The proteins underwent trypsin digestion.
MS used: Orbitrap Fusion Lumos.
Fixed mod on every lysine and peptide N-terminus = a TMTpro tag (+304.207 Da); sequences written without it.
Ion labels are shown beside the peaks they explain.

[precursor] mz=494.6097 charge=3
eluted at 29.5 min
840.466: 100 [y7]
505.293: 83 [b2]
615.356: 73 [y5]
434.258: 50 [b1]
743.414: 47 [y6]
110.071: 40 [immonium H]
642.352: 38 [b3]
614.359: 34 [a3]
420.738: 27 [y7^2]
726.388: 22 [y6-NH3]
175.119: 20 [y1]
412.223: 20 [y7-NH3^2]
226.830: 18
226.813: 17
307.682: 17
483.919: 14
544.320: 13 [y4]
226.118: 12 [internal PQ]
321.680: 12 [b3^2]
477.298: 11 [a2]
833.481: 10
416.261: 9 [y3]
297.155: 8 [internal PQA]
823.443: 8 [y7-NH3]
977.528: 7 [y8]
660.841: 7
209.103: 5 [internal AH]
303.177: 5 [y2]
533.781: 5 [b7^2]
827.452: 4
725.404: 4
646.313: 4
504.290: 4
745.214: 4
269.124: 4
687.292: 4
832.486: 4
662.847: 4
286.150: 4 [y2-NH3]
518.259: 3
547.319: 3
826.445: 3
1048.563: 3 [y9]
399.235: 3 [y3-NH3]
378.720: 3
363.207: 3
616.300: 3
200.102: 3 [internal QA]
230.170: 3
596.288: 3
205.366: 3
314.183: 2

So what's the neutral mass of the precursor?
1480.807 Da, where the mass equals 3 times (m/z − 1.00728).

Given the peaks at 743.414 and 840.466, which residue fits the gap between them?
The distance between the peaks is 97.052, which fits the residue mass of proline (P), 97.053.

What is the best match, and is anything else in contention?
EAHPQAQLQR
Confidence in the match: very high
Also possible: none